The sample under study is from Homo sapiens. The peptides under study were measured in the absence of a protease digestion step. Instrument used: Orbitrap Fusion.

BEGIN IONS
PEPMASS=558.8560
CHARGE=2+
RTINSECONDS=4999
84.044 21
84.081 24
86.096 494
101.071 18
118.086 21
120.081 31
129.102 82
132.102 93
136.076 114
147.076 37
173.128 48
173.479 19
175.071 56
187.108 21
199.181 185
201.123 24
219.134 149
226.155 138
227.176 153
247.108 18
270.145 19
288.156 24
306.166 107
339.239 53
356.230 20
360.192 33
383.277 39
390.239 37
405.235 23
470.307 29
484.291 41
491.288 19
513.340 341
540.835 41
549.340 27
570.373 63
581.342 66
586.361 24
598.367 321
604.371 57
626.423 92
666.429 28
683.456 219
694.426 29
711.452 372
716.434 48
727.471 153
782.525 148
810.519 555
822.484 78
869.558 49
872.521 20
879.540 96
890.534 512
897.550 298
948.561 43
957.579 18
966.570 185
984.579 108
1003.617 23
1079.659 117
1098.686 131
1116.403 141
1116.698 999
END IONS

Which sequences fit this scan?
ILYTLPKLGV (0.99)

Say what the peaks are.
* 118.09 = y1
* 513.34 = y5
* 626.42 = y6
* 727.47 = y7
* 890.53 = y8
* 1003.62 = y9
* 227.18 = b2
* 390.24 = b3
* 491.29 = b4
* 604.37 = b5
* 872.52 = y8-H2O
* 586.36 = b5-H2O
* 199.18 = a2
* 1116.70 = precursor
* 339.24 = int. LPK
* 84.08 = immonium K-NH3
* 86.10 = immonium L/I
* 136.08 = immonium Y
Probably mixed in: RLISQIVSSI [z=2] - y1 132.10, y2 219.13, y3 306.17, b3 383.28, y4 405.24, b4 470.31, b5 598.37, b6 711.45, b7 810.52, b8 897.55, b9 984.58